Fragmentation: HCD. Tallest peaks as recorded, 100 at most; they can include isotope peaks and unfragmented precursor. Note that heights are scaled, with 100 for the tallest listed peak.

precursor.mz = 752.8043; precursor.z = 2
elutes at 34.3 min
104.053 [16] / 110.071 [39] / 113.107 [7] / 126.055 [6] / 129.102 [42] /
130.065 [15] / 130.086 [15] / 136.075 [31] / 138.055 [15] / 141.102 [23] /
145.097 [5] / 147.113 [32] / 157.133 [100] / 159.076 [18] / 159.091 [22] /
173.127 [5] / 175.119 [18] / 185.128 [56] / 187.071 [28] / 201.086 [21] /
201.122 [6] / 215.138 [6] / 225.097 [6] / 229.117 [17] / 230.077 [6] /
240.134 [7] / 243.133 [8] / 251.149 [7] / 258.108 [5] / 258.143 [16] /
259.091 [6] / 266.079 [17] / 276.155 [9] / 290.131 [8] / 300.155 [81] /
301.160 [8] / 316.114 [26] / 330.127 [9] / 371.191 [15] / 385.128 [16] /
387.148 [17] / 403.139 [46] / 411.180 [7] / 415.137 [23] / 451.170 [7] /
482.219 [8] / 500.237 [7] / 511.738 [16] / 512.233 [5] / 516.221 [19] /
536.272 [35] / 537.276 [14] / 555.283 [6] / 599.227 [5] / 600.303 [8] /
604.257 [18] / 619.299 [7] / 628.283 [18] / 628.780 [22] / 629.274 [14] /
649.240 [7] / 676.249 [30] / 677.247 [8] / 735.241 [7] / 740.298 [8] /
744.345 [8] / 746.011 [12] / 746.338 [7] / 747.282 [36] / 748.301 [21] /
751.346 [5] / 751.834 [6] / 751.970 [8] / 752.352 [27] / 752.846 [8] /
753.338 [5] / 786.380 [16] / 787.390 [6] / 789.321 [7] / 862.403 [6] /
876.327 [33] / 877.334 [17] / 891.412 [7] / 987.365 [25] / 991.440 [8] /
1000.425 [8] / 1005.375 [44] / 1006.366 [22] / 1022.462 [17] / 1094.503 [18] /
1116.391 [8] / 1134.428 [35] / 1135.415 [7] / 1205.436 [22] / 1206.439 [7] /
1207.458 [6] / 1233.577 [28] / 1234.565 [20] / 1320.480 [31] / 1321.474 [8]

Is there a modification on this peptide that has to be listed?
Yes; carbamidomethylation on C9 and carbamidomethylation on C13.

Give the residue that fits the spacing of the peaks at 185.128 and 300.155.
Gap: 115.027 | Match: aspartate (D) | Residue mass: 115.027

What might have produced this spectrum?
ALDAEEEAC(+57.02)LHSC(+57.02) (99%)

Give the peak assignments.
266.079 is y2; 403.139 is y3; 516.221 is y4; 676.249 is y5; 747.282 is y6; 876.327 is y7; 1005.375 is y8; 1134.428 is y9; 1205.436 is y10; 1320.480 is y11; 185.128 is b2; 300.155 is b3; 371.191 is b4; 500.237 is b5; 629.274 is b6; 385.128 is y3-H2O; 987.365 is y8-H2O; 1116.391 is y9-H2O; 482.219 is b5-H2O; 740.298 is b7-H2O; 157.133 is a2; 159.076 is DA-CO internal; 187.071 is DA internal; 201.086 is AE internal; 201.122 is LD-CO internal; 225.097 is HS internal; 229.117 is LD internal; 251.149 is LH internal; 259.091 is EE internal; 316.114 is DAE internal; 330.127 is AEE internal; 411.180 is C(+57.02)LH internal; 110.071 is Imm-H; 301.160 is b3+i; 677.247 is y5+i; 877.334 is y7+i; 1206.439 is y10+i; 1321.474 is y11+i

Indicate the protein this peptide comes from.
Mitochondrial import inner membrane translocase subunit Tim10 B (TIMM10B, Q9Y5J6), residues 40 to 52.

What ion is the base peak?
For m/z 157.133, the assignment is a2: the first 2 residues (AL), charge 1+, minus CO.

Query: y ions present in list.
y2, y3, y4, y5, y6, y7, y8, y9, y10 and y11.